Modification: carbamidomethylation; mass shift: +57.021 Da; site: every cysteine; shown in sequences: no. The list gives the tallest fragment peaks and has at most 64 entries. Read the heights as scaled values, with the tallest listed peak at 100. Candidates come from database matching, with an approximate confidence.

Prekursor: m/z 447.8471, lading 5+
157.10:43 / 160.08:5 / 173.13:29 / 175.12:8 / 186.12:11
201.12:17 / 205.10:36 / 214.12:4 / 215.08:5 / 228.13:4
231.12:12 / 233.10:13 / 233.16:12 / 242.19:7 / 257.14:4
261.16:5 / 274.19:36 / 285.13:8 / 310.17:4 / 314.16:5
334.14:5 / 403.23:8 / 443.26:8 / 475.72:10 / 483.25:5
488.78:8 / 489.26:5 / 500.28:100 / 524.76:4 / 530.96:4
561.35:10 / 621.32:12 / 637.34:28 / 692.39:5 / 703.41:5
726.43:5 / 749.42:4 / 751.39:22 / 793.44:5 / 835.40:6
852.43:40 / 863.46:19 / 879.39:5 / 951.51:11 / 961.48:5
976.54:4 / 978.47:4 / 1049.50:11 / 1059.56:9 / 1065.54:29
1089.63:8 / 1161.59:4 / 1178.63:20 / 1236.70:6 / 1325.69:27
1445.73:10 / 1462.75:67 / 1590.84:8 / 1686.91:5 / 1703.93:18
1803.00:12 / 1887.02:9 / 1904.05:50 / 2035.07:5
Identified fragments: a2 (173.13), y1 (175.12), internal-NV-CO (186.12), b2 (201.12), internal-TM-CO (205.10), internal-NV (214.12), internal-TM-H2O (215.08), internal-IN (228.13), internal-TM (233.10), internal-FI-CO (233.16), internal-LK (242.19), internal-HF-CO (257.14), internal-FI (261.16), y2 (274.19), internal-HF (285.13), b3-H2O (314.16), internal-TMT (334.14), y3 (403.23), y4-NH3 (483.25), y4 (500.28), y9-NH3^2 (524.76), y13^3 (530.96), y5 (637.34), b12^2 (692.39), y6 (751.39), y7-NH3 (835.40), y7 (852.43), y8 (951.51), y18-H2O^2 (1059.56), y9 (1065.54), y10-NH3 (1161.59), y10 (1178.63), y11 (1325.69), y12-NH3 (1445.73), y12 (1462.75), y13 (1590.84), y14-NH3 (1686.91), y14 (1703.93), y15 (1803.00), y16-NH3 (1887.02), y16 (1904.05)
Candidates:
1. VTMTVLKHFINVTNHPEVR (0.99)
Modified residues: none | Theoretical neutral mass: 2234.1994 Da | Error: -0.1 ppm | Protein match: Vitellogenin (NEMVEDRAFT_v1g205229, A7S177) | Location: 613-631 | Neutral mass: 2234.199 Da | Order not shown by the fragments: V1-T2

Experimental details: Sample species: Nematostella vectensis. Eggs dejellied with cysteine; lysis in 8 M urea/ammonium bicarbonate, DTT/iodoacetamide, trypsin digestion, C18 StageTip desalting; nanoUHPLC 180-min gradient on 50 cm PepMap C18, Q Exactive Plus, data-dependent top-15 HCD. Digest: trypsin. Fragments with a clear isotope pattern were recalculated as singly charged ions.